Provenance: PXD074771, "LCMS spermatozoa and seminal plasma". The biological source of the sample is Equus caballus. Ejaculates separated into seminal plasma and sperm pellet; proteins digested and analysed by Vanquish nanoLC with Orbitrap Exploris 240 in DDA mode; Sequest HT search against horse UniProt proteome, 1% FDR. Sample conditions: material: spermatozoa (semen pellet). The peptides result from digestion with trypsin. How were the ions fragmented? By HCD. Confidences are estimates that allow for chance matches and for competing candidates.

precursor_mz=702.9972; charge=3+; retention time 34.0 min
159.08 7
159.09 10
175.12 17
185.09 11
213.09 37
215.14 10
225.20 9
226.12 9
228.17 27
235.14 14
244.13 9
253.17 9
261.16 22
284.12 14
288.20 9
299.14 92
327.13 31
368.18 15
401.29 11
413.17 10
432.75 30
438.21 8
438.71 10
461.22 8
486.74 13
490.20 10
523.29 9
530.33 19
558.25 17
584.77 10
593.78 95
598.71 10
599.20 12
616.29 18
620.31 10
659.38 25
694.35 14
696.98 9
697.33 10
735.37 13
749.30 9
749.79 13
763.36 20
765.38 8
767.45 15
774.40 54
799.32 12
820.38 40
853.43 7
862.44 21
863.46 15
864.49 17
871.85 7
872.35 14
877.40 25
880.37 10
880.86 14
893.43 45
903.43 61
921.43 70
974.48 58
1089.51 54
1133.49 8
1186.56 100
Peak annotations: 1186.56 is y10; 593.78 is y10++; 921.43 is b8; 974.48 is y8; 1089.51 is y9; 774.40 is y6; 893.43 is a8; 820.38 is b7; 213.09 is internal PD; 659.38 is y5; 763.36 is b6; 530.33 is y4; 616.29 is b5; 175.12 is y1; 558.25 is b10-H2O++; 284.12 is internal PDA; 735.37 is a6; 185.09 is internal PD-CO; 401.29 is y3; 697.33 is precursor-NH3+++; 584.77 is y10-H2O++; 413.17 is internal PDAE; 288.20 is y2; 253.17 is b2-NH3; 461.22 is b8++; 159.08 is internal GT
Putative peptide: LREGC[Carbamidomethyl]FGTPDAEDEELLR
Conf.: secure, 99%
Modifications: carbamidomethylation on C5; Elemental formula: C88H139N25O33S; Theoretical neutral mass: 2105.9688 Da; Precursor mass error: +0.5 ppm; Bond coverage: 12 of 17; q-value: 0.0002; Organism: Equus caballus; Stretches of unproven order: L1-C5, A11-E12